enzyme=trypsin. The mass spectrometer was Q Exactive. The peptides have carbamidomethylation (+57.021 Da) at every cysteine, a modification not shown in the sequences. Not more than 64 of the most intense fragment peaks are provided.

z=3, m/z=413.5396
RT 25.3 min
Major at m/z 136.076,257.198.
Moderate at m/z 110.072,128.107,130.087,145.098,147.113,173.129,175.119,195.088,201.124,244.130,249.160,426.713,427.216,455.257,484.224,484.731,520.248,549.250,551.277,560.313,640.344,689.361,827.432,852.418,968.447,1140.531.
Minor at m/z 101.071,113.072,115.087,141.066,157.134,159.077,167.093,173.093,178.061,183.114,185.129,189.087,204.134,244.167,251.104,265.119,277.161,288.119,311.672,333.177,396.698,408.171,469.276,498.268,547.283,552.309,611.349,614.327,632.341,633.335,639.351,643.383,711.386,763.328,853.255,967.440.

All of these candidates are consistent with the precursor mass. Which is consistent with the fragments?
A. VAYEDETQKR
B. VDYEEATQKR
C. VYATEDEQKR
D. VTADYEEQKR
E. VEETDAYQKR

D fits best. Compare the matched b and y ions: 1 for A, 1 for B, 2 for C, 8 for D and 1 for E.

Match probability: 0.99
Assignments:
101.071 → imm(Q)
136.076 → imm(Y)
173.129 → a2
175.119 → y1
183.114 → b2-H2O
201.124 → b2
244.167 → a3
288.119 → int TAD
426.713 → y6²⁺
484.224 → y7²⁺
560.313 → y4
689.361 → y5
852.418 → y6
967.440 → y7